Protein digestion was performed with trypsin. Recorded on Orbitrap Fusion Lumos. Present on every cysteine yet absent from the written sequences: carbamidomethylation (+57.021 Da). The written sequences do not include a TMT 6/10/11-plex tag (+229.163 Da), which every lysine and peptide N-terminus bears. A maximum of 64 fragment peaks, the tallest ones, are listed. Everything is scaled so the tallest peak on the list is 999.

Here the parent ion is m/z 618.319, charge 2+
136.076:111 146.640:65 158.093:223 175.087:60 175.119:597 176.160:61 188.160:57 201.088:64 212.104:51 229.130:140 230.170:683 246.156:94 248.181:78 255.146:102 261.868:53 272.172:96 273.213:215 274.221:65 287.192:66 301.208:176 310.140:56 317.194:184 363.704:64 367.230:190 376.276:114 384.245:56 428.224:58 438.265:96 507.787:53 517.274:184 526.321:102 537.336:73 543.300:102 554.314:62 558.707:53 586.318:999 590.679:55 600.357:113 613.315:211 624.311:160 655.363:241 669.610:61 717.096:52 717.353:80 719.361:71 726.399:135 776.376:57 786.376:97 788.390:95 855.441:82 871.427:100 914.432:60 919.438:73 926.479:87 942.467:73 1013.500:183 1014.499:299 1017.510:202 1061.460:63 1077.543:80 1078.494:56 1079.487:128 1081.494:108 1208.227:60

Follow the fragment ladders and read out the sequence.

Precursor (2+) at m/z 618.319: neutral mass 1234.623 Da.

y ladder from the C-terminus, baseline water + proton = 19.018:
y1 175.119: +156.101 = R
y2 246.156: +71.037 = A
y3 317.194: +71.038 = A
y5 517.274: +200.080 = a gap consistent with A + E
y7 717.353: +200.079 = a gap consistent with A + E
y8 788.390: +71.037 = A
Last y ion to MH+: 447.24 = a gap consistent with A + M(+15.99), or M + S, after taking off the terminal +229.16

Here is the b series, read from the N-terminus and starting from a proton (1.007):
b1 301.208: +300.201 = A with the terminal +229.16
b 719.361: +418.153 = an unassigned stretch
b 919.438: +200.077 = a gap consistent with A + E
Spacing between the final b ion and MH+ minus water: 298.18 = an unassigned stretch

Across the two ladders, b 301.208 to the complement of y 788.390: 147.04 = M(+15.99)

The steps fix AM[Oxidation]A[200.079][200.077]AAR, where a mass stands for residues that they leave open.

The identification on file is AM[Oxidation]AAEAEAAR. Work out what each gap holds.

200.079 Da is AE, whose residues add up to 200.080.
200.077 Da is AE, whose residues add up to 200.080.
The whole peptide comes to 1234.618 Da, against 1234.623 measured.

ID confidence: confident
Annotated peaks: 586.318 [prec-CH4SO++] | 230.170 [cleaved tag] | 175.119 [y1+] | 655.363 [b5-CH4SO+] | 158.093 [y1-NH3+] | 273.213 [a1+] | 317.194 [y3+] | 517.274 [y5+] | 301.208 [b1+] | 229.130 [y2-NH3+] | 726.399 [b6-CH4SO+] | 526.321 [b4-CH4SO+] | 871.427 [y9-CH4SO+] | 788.390 [y8+] | 246.156 [y2+] | 926.479 [b8-CH4SO+] | 855.441 [b7-CH4SO+] | 717.353 [y7+] | 919.438 [b7+] | 719.361 [b5+] | 428.224 [y4-H2O+] | 384.245 [b2-CH4SO+]